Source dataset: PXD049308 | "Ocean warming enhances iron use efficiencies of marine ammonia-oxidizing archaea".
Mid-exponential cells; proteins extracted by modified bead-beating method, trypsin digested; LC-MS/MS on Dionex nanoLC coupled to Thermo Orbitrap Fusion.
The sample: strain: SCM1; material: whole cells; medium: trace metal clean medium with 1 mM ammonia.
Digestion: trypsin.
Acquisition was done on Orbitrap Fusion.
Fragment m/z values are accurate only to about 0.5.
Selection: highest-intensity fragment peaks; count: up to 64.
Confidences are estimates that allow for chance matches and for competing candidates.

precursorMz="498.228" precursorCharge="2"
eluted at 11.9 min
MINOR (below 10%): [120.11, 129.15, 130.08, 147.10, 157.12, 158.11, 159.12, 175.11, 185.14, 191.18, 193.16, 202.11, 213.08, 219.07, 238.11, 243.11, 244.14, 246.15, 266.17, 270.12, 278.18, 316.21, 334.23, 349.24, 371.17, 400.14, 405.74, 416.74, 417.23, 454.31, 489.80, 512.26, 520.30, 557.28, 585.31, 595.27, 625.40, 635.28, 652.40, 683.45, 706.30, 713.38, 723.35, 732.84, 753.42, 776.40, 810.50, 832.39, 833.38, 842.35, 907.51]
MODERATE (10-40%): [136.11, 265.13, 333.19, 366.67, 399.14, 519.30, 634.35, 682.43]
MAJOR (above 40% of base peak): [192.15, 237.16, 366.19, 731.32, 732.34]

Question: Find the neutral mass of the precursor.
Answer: Applying (m/z − 1.00728) × 2 yields 994.441 Da.

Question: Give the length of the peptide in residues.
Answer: The peptide has 8 residues.

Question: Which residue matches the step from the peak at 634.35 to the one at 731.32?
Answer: Taking the difference yields 96.97, in agreement with proline (P), residue mass 97.05.

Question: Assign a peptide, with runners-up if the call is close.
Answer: YTPDGEWK
Confidence: almost certain

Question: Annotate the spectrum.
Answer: y1-H2O at 129.15, y1 at 147.10, imm W at 159.12, a2 at 237.16, b2 at 265.13, y2-NH3 at 316.21, y2 at 333.19, y6²⁺ at 366.19, y7²⁺ at 416.74, y4 at 519.30, y4 iso1 at 520.30, y5 at 634.35, y5 iso1 at 635.28, y6-H2O at 713.38, y6 at 731.32, y6 iso1 at 732.34, y7 at 832.39

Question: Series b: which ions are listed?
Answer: b2.

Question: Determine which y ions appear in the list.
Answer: y1, y2, y4, y5, y6 and y7.

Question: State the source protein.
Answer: Secreted periplasmic Zn-dependent protease (Nmar_1638, A9A1L9), residues 298 to 305.

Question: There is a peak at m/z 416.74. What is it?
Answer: m/z 416.74 is assigned as y7²⁺, that is, the last 7 residues (TPDGEWK), charge 2+.